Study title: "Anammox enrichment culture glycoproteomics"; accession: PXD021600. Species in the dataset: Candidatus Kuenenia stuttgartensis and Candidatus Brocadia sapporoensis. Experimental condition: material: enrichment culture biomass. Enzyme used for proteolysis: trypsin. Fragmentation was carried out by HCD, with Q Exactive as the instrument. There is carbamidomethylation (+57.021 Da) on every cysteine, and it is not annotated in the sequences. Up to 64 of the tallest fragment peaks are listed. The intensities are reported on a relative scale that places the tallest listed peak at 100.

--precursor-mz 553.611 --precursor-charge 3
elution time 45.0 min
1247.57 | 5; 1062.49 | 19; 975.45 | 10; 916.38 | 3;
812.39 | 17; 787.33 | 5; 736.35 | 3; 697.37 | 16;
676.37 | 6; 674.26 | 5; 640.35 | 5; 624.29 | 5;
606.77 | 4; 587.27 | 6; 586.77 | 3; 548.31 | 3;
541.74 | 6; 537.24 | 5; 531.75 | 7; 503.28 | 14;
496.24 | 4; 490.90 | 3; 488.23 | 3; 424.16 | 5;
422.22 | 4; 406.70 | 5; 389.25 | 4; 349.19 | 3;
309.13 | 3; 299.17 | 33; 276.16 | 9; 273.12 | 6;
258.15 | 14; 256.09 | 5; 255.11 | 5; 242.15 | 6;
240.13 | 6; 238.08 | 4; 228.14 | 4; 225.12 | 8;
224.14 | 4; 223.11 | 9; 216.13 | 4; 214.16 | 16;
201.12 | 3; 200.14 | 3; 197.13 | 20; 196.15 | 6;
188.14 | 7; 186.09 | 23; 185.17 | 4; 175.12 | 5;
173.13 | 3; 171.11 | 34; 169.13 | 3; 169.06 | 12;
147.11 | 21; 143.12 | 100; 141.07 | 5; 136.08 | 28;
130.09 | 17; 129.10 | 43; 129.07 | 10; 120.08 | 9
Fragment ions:
| m/z | ion |
|---|---|
| 129.10 | y1-H2O |
| 130.09 | y1-NH3 |
| 136.08 | immonium Y |
| 143.12 | a2 |
| 147.11 | y1 |
| 171.11 | b2 |
| 186.09 | int GQ |
| 200.14 | int NI-CO |
| 214.16 | int LQ-CO |
| 228.14 | int NI |
| 242.15 | int LQ |
| 255.11 | int GQS-H2O |
| 258.15 | y2-H2O |
| 273.12 | int GQS |
| 276.16 | y2 |
| 299.17 | b3 |
| 309.13 | int GHN |
| 349.19 | y6 2+ |
| 389.25 | y3 |
| 406.70 | y7 2+ |
| 422.22 | int GHNI |
| 424.16 | int DGHN |
| 488.23 | y8 2+ |
| 503.28 | y4 |
| 531.75 | y9 2+ |
| 586.77 | y10-H2O 2+ |
| 624.29 | y11 2+ |
| 640.35 | y5 |
| 697.37 | y6 |
| 736.35 | y13-NH3 2+ |
| 812.39 | y7 |
| 975.45 | y8 |
| 1062.49 | y9 |
| 1247.57 | y11 |
Candidate sequences:
* GLQLGQSYDGHNIEK (almost certain)
Mods: none | Calculated mass: 1657.8060 Da | Bonds covered: 12 of 14 | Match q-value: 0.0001 | Protein: RNA polymerase alpha subunit C-terminal domain-containing protein (KsCSTR_05280, Q1Q053) | Position in protein: 352-366 | Organism: Kuenenia stuttgartiensis | Precursor neutral mass: 1657.811 Da